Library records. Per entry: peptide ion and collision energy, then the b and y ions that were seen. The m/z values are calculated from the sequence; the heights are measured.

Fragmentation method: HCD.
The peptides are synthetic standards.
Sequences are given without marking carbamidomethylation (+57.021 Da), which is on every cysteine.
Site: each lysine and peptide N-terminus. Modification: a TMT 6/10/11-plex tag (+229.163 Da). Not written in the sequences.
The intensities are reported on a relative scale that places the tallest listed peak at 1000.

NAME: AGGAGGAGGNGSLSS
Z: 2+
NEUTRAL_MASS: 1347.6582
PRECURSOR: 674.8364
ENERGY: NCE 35
Mass  RA  assignment
106.050  50  y1+
193.082  280  y2+
301.207  100  b1+
306.166  40  y3+
358.229  50  b2+
415.250  60  b3+
486.287  290  b4+
543.309  220  b5+
600.330  570  b6+
671.367  1000  b7+
728.389  570  b8+
785.410  690  b9+
899.453  70  b10+
1043.507  80  b12+
$$$$

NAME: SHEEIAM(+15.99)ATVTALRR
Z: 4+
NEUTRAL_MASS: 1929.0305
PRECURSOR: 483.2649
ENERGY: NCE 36
Mass  RA  assignment
175.119  280  y1+
227.634  260  b2++
258.174  20  y4++
292.156  490  b3++
308.698  50  y5++
317.202  120  b1+
331.220  10  y2+
356.677  1000  b4++
358.232  70  y6++
408.756  120  y7++
413.219  170  b5++
444.275  270  y8++
448.737  120  b6++
454.261  580  b2+
515.341  40  y4+
517.792  110  y9++
522.255  30  b7++
553.311  180  y10++
557.774  10  b8++
583.304  160  b3+
609.853  60  y11++
616.389  70  y5+
674.374  30  y12++
712.346  250  b4+
715.457  20  y6+
738.896  10  y13++
816.505  20  y7+
825.430  20  b5+
887.542  10  y8+
896.468  10  b6+
$$$$

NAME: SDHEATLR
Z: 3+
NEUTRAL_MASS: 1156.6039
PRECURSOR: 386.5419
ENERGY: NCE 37
Mass  RA  assignment
175.119  340  y1+
285.148  120  b3++
288.203  50  y2+
317.202  70  b1+
349.669  60  b4++
363.698  10  y6++
385.188  30  b5++
389.251  100  y3+
432.229  1000  b2+
460.288  280  y4+
569.288  120  b3+
589.330  200  y5+
726.389  10  y6+
$$$$

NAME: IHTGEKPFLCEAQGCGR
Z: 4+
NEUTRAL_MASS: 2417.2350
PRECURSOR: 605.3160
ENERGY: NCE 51
Mass  RA  assignment
175.119  280  y1+
225.100  30  y4++
232.140  160  y2+
240.660  290  b2++
291.184  130  b3++
319.695  190  b4++
343.254  1000  b1+
375.566  140  b6+++
384.216  120  b5++
392.171  70  y3+
407.917  20  b7+++
449.193  370  y4+
480.313  470  b2+
562.845  210  b6++
577.251  140  y5+
581.361  50  b3+
638.382  70  b4+
648.288  270  y6+
684.906  40  b8++
767.425  140  b5+
777.331  90  y7+
937.361  70  y8+
$$$$

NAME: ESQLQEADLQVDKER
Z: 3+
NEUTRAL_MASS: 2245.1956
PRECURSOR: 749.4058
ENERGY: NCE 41
Mass  RA  assignment
175.119  470  y1+
304.162  40  y2+
331.213  580  y3++
359.213  360  b1+
388.727  40  y4++
438.261  50  y5++
446.245  240  b2+
502.290  40  y6++
558.832  470  y7++
574.303  1000  b3+
616.346  40  y8++
651.864  60  y9++
661.419  280  y3+
687.387  500  b4+
716.386  50  y10++
776.446  110  y4+
780.415  30  y11++
815.446  310  b5+
836.957  40  y12++
875.515  120  y5+
944.489  250  b6+
1003.573  100  y6+
1015.526  70  b7+
1116.657  180  y7+
1130.553  370  b8+
1231.684  70  y8+
1243.637  50  b9+
1302.721  90  y9+
1371.695  40  b10+
1431.764  60  y10+
1559.823  30  y11+
$$$$

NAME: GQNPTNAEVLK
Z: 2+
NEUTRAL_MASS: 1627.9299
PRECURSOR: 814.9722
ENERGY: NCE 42
Mass  RA  assignment
287.192  470  b1+
376.276  860  y1+
415.250  650  b2+
489.360  560  y2+
502.303  60  y7++
529.293  1000  b3+
588.428  310  y3+
626.346  90  b4+
717.471  160  y4+
727.394  110  b5+
788.508  130  y5+
841.437  270  b6+
902.551  100  y6+
912.474  160  b7+
1003.599  50  y7+
1041.516  300  b8+
1100.651  160  y8+
1140.585  100  b9+
1214.694  30  y9+
1253.669  40  b10+
$$$$

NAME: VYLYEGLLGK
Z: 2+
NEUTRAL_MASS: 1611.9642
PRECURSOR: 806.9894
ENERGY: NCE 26
Mass  RA  assignment
329.239  1000  b1+
376.276  330  y1+
433.297  880  y2+
492.302  620  b2+
546.381  450  y3+
605.386  730  b3+
659.465  130  y4+
716.487  750  y5+
768.449  420  b4+
845.529  520  y6+
897.492  650  b5+
954.513  180  b6+
1008.593  730  y7+
1067.597  350  b7+
1121.677  410  y8+
1180.682  450  b8+
1237.703  130  b9+
1284.740  820  y9+
$$$$

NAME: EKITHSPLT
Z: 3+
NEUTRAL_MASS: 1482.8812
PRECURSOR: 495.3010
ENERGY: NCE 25
Mass  RA  assignment
120.066  50  y1+
233.150  30  y2+
330.202  252  y3+
415.281  10  b3++
417.234  71  y4+
465.805  40  b4++
534.334  323  b5++
563.345  50  y8++
577.850  1000  b6++
682.919  30  b8++
$$$$

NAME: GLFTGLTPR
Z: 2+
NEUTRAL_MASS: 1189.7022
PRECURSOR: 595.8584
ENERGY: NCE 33
Mass  RA  assignment
175.119  286  y1+
272.172  325  y2+
287.192  234  b1+
373.219  39  y3+
400.276  351  b2+
543.325  130  y5+
547.344  208  b3+
644.373  221  y6+
648.392  221  b4+
705.413  688  b5+
791.441  312  y7+
818.497  818  b6+
904.525  195  y8+
919.545  1000  b7+
$$$$

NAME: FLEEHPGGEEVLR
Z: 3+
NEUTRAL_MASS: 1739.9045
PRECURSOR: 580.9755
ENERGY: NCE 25
Mass  RA  assignment
175.119  60  y1+
377.239  20  b1+
387.271  30  y3+
428.730  1000  y8++
443.237  510  b5++
490.323  30  b2+
491.763  30  b6++
497.259  50  y9++
516.314  30  y4+
520.274  40  b7++
548.785  10  b8++
561.781  120  y10++
613.306  30  b9++
619.365  200  b3+
645.357  10  y5+
677.827  50  b10++
702.378  70  y6+
727.362  50  b11++
748.408  450  b4+
759.400  200  y7+
783.904  40  b12++
856.452  590  y8+
885.467  320  b5+
$$$$

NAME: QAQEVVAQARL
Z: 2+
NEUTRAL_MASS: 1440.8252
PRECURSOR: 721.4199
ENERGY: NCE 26
Mass  RA  assignment
132.102  30  y1+
288.203  60  y2+
358.229  830  b1+
359.240  160  y3+
429.266  340  b2+
443.261  60  y8++
487.299  90  y4+
557.324  240  b3+
558.336  300  y5+
655.873  980  b10++
657.404  210  y6+
686.367  500  b4+
756.473  380  y7+
785.435  500  b5+
884.504  570  b6+
885.515  360  y8+
955.541  390  b7+
1013.574  350  y9+
1083.600  220  b8+
1084.611  1000  y10+
1154.637  90  b9+
$$$$

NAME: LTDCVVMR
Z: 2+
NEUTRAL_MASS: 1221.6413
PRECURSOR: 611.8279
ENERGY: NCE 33
Mass  RA  assignment
175.119  1000  y1+
306.159  70  y2+
343.254  260  b1+
405.228  40  y3+
444.302  60  b2+
504.296  30  y4+
559.329  690  b3+
664.327  810  y5+
719.360  290  b4+
779.354  90  y6+
818.428  420  b5+
880.402  280  y7+
917.496  390  b6+
1048.537  190  b7+
$$$$

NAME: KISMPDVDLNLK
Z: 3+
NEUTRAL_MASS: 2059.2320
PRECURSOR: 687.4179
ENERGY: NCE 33
Mass  RA  assignment
294.218  50  b1++
350.760  60  b2++
376.276  540  y1+
394.276  230  b3++
459.796  480  b4++
489.360  270  y2+
565.836  930  b6++
571.835  100  y8++
603.403  450  y3+
615.370  180  b7++
672.883  1000  b8++
716.487  320  y4+
729.426  270  b9++
786.447  210  b10++
831.514  220  y5+
842.989  60  b11++
918.585  100  b4+
930.582  220  y6+
1045.609  50  y7+
1130.664  40  b6+
1142.662  180  y8+
1344.760  40  b8+
$$$$